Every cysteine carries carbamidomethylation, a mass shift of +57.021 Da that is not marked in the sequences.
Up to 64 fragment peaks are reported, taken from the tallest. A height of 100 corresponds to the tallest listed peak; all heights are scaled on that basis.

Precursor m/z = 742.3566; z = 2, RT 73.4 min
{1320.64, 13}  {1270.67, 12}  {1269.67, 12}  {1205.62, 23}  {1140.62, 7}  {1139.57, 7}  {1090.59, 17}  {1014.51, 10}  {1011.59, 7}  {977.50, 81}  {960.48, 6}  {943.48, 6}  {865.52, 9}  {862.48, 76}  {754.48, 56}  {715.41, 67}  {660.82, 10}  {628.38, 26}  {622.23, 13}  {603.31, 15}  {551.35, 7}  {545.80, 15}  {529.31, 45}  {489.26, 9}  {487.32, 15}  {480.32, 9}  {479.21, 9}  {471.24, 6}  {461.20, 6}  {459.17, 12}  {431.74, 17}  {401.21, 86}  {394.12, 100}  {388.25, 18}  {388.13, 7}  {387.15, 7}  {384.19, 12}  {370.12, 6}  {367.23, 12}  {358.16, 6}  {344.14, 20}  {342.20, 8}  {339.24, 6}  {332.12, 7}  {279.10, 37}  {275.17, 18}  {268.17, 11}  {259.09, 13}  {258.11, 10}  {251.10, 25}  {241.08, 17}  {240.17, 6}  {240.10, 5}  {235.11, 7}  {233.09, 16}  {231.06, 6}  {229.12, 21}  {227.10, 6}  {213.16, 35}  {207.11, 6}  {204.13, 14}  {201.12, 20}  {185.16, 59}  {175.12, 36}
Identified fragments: 175.12: y1, 401.21: y3, 529.31: y4, 628.38: y5, 715.41: y6, 862.48: y7, 431.74: y7(2+), 977.50: y8, 489.26: y8(2+), 1090.59: y9, 545.80: y9(2+), 1205.62: y10, 603.31: y10(2+), 1320.64: y11, 660.82: y11(2+), 279.10: b2, 394.12: b3, 622.23: b5, 384.19: y3-NH3, 960.48: y8-NH3, 251.10: a2, 201.12: int(DL-CO), 207.11: int(FS-CO), 227.10: int(PE), 229.12: int(DL), 231.06: int(DD), 235.11: int(FS), 344.14: int(DDL), 459.17: int(DDLD)
Proposed peptides:
#1 YDDLDFSVKPER 99%
Elemental formula: C66H98N16O23 | Monoisotopic mass: 1482.6991 Da | Mass error: -0.3 ppm | Bond coverage: 10 of 11 | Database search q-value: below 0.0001 | Taxon: Ruegeria pomeroyi | Measured neutral mass: 1482.699 Da | Order taken from the database: P10-E11
Likely co-fragmented peptide: IVEEEQPGIVLAGK (2+, m/z 741.41): 204.13: y2, 213.16: b2, 275.17: y3, 342.20: b3, 388.25: y4, 471.24: b4, 487.32: y5, 754.48: y8, 1011.59: y10, 1140.62: y11, 1269.67: y12

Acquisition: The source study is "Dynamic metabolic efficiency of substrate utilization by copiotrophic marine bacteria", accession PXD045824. Species in the dataset: Alteromonas macleodii and Ruegeria pomeroyi DSS-3. Sample details: strain: DSS-3; material: cells; medium: glucose + acetate. Proteolysis was carried out with trypsin. Instrument = Orbitrap Fusion.